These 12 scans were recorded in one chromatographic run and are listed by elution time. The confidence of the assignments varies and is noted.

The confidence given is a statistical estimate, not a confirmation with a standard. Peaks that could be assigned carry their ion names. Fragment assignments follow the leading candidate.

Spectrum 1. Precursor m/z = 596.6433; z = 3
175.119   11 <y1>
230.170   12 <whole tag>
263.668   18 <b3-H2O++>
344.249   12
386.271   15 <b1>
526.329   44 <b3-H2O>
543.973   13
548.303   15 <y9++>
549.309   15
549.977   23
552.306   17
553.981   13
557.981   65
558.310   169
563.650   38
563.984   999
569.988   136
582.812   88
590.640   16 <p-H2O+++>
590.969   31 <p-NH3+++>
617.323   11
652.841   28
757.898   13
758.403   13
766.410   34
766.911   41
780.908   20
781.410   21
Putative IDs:
1) (tmt)-RASC(mmts)SSSTGGSK(tmt)R	90%
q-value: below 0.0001; Stretches of unproven order: A2-C4, S5-K12

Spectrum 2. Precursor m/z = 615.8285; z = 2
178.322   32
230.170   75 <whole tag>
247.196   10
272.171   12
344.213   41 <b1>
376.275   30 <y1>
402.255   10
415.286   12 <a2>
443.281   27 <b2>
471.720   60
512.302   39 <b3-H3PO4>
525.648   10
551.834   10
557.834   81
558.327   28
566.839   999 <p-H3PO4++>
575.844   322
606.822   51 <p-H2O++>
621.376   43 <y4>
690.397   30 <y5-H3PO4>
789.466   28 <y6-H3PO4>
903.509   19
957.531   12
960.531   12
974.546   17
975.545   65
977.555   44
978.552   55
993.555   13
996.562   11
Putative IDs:
1) (tmt)-NVS(ph)GSTK(tmt)	98%
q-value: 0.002; Stretches of unproven order: G4-T6

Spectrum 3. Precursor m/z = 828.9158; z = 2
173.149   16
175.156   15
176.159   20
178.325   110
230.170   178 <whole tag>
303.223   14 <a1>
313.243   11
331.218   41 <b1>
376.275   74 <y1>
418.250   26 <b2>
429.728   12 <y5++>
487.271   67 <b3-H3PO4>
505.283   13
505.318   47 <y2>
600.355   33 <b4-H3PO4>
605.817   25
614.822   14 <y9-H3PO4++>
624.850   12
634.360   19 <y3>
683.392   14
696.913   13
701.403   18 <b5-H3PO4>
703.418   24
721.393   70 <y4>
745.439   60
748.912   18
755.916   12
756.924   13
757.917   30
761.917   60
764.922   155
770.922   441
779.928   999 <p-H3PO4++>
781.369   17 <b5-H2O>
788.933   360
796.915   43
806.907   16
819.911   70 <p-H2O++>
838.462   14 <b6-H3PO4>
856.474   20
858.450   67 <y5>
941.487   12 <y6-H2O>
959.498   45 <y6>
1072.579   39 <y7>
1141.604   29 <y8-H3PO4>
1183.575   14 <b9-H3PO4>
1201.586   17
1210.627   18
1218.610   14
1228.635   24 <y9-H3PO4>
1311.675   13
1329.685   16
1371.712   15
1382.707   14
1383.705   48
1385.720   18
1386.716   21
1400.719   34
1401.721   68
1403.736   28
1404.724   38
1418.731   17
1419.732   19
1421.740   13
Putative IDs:
1) (tmt)-TSS(ph)LTHSEEK(tmt)	98%
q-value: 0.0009; Stretches of unproven order: none

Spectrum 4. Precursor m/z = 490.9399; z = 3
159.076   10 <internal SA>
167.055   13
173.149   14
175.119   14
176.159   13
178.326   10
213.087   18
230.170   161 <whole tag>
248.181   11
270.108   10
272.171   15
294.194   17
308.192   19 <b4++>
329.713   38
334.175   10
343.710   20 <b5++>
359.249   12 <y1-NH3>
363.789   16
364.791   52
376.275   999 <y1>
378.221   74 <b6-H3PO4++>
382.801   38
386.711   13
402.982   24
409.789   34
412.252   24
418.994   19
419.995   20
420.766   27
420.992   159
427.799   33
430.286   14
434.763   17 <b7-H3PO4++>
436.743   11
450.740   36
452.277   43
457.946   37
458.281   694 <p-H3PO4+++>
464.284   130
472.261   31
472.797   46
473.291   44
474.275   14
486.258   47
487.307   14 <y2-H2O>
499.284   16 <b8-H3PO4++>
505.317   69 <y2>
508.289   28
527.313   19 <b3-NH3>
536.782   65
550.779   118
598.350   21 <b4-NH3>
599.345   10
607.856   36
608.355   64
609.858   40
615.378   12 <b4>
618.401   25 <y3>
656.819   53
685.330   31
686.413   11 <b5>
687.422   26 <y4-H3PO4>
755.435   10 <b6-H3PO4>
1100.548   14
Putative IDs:
1) (tmt)-RSAAAS(ph)LEK(tmt)	99%
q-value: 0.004; Stretches of unproven order: R1-A4

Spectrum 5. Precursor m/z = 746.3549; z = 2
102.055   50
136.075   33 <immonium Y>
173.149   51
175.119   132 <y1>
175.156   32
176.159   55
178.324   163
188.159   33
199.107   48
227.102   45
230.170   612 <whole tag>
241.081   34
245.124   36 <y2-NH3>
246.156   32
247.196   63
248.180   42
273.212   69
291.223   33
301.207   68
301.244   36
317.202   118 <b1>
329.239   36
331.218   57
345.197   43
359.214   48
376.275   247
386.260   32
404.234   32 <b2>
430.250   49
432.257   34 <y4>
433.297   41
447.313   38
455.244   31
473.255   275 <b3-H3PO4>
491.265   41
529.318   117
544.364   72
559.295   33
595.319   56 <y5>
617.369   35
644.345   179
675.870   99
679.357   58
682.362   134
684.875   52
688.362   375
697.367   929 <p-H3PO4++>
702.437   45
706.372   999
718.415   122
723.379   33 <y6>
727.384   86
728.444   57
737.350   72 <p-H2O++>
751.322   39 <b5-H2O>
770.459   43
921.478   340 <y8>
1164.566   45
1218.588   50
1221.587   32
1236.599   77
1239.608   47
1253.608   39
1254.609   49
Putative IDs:
1) (tmt)-SSS(ph)PTQYGLSR	98%
Stretches of unproven order: P4-T5, G8-S10

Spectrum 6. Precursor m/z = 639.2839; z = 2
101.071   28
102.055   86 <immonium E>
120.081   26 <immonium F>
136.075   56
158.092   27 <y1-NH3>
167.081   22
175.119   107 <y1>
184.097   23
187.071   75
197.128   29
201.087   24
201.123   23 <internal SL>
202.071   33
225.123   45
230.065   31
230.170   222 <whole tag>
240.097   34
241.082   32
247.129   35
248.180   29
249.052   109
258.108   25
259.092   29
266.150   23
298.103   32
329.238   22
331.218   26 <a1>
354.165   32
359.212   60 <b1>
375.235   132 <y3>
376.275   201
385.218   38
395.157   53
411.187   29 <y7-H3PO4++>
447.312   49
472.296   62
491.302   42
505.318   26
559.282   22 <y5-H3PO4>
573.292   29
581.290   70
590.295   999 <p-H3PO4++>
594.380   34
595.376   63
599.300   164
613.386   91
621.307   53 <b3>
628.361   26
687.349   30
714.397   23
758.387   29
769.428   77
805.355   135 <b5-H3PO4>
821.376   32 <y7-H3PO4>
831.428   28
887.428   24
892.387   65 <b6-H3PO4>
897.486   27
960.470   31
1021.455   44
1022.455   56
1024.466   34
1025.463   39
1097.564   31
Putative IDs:
1) (tmt)-EFDS(ph)DSLR	98%
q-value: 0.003; Stretches of unproven order: F2-D3, S4-D5, S6-L7

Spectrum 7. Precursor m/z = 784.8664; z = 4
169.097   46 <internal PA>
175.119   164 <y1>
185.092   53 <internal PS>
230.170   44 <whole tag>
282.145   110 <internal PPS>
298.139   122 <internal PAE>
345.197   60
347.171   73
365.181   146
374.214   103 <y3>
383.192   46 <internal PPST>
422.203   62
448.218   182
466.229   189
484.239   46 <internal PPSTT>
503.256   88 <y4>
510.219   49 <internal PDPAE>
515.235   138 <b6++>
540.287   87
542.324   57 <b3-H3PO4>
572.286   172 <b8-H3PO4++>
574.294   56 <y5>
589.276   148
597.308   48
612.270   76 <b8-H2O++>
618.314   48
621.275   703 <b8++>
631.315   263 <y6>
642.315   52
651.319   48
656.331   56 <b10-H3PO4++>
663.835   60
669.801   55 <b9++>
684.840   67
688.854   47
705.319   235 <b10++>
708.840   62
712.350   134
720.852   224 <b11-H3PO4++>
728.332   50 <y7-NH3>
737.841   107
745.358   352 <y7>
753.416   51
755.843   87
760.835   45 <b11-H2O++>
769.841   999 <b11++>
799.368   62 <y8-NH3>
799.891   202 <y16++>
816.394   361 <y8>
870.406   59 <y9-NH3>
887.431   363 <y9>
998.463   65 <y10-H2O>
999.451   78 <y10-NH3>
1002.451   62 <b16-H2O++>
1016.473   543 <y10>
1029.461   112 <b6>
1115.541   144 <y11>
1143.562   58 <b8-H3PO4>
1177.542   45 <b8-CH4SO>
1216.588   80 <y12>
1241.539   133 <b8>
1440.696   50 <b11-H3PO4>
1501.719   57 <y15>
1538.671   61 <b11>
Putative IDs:
1) (tmt)-RSS(ph)LM(ox)EPDPAEPPSTTVEAANGAEQAR	55%
2) (tmt)-RS(ph)SLM(ox)EPDPAEPPSTTVEAANGAEQAR	40%
The peaks do not settle the modification site.

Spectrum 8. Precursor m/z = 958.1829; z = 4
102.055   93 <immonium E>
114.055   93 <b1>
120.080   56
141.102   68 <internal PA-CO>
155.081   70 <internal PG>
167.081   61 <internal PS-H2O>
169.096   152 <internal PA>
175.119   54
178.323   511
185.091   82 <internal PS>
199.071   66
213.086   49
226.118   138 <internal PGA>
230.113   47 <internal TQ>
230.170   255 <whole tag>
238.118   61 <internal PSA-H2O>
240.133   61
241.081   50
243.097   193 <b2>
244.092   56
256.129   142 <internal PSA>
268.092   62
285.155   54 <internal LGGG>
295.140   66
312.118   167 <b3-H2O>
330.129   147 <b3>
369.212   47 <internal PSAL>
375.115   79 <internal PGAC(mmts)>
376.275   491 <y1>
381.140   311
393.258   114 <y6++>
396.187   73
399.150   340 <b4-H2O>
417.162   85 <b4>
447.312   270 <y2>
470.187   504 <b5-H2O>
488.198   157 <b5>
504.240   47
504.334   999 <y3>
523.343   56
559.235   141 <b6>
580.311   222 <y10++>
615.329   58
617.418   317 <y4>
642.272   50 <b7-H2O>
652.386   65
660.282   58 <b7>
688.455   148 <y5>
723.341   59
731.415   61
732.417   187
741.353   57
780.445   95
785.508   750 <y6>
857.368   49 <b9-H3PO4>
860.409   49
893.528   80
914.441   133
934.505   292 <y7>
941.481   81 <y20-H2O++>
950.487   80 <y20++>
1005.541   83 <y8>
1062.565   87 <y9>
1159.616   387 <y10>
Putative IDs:
1) (ac)-AESSAATQS(ph)PSVSSSSSGAEPSALGGGGGSPGAC(mmts)PALGAK(tmt)	75%

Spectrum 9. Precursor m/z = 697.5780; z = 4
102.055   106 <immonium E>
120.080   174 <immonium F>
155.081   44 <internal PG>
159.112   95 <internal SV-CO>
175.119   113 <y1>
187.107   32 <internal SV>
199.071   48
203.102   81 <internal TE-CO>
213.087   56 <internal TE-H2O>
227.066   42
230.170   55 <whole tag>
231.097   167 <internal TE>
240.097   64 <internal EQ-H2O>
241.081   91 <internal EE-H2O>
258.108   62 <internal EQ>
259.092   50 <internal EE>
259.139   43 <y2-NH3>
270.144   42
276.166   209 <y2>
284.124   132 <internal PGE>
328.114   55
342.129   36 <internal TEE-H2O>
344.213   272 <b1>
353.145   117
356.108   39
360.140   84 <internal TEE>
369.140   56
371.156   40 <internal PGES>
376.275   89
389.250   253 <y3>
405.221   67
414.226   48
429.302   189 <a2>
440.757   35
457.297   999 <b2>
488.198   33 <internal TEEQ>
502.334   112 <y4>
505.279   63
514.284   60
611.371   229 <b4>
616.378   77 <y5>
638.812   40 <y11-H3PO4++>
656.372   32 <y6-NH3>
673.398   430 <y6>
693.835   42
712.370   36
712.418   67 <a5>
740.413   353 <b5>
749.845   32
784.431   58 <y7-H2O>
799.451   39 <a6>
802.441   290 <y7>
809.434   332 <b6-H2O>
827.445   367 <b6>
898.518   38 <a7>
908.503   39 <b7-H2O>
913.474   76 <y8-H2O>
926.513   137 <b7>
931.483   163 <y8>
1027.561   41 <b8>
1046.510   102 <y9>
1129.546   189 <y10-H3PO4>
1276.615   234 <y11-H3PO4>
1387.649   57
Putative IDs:
1) (tmt)-NIPGESVTEEQFT(ph)DEEGNLITR	99%
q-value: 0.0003; Stretches of unproven order: P3-G4, E9-T13

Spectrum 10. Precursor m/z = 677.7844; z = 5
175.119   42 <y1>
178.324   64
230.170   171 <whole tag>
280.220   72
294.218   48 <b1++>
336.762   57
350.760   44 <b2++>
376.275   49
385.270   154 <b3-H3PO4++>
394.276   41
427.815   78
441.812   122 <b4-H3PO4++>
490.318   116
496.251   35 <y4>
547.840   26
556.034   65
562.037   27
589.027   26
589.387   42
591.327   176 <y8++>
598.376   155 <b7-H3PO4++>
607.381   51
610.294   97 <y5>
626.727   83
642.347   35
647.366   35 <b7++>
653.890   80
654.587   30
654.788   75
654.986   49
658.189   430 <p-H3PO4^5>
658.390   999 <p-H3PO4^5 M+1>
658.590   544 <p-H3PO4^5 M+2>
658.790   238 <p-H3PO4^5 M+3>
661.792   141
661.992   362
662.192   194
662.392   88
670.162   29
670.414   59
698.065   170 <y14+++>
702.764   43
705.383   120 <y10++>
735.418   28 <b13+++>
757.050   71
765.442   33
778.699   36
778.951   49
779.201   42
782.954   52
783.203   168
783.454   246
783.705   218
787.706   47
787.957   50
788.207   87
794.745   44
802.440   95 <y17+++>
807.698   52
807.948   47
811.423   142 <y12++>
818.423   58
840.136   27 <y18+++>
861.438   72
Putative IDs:
1) (tmt)-K(tmt)LS(ph)LPTDLK(tmt)PDLDVK(tmt)DNSFSR	95%
Stretches of unproven order: P5-D7, L8-K9, P10-D11, L12-D13, V14-D16, S18-S20

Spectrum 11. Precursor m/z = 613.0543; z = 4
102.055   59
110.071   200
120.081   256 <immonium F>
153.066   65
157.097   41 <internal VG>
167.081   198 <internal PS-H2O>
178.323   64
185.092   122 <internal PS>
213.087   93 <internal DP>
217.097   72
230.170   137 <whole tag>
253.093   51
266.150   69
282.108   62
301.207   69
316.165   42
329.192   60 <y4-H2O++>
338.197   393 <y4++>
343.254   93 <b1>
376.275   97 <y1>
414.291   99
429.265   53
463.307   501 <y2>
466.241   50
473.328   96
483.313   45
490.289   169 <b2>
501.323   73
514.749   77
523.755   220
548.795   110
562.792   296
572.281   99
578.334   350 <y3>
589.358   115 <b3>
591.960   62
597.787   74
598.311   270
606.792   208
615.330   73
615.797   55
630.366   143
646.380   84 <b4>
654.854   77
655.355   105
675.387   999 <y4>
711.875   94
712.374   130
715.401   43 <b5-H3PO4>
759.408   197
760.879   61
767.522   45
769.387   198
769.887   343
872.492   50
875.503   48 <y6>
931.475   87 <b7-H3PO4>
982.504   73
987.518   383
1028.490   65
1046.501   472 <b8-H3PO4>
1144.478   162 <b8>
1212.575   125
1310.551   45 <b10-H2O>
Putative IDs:
1) (tmt)-IM(ox)VGS(ph)TDDPSVFSLPDSK(tmt)	80%
2) (tmt)-IM(ox)VGST(ph)DDPSVFSLPDSK(tmt)	20%
The peaks do not settle the modification site.

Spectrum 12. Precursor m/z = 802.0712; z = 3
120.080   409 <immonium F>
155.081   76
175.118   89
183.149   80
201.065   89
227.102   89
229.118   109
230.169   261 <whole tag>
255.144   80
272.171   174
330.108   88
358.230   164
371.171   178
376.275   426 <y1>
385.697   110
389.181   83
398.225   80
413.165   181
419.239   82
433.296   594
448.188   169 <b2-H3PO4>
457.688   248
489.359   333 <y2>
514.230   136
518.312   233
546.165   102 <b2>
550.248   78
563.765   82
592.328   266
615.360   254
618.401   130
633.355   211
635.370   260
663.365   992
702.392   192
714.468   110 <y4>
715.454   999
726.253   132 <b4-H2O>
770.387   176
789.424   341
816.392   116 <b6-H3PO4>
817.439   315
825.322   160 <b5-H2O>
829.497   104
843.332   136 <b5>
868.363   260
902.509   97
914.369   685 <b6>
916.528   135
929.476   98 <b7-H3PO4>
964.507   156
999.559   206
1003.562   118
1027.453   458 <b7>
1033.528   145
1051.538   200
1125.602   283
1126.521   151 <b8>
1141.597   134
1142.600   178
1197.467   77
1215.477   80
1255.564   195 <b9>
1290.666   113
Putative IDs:
1) (tmt)-C(mmts)S(ph)PTVALVEFSSNPQLK(tmt)	99%
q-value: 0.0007; Stretches of unproven order: C1-S2, P3-V5, F10-N13, P14-Q15

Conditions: Species: Mus musculus. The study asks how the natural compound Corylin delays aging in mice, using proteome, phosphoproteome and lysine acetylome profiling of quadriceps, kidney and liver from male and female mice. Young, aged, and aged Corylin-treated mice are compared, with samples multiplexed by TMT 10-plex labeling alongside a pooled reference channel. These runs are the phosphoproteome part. The sample: strain: C57BL/6J; material: quadriceps muscle; extract: TiO2 phosphopeptide enrichment (acetyl-lysine flow-through); sex: female; mixed groups: young, aged, aged + Corylin, pooled reference. Proteolytic enzyme: trypsin. Source instrument: Orbitrap Fusion Lumos.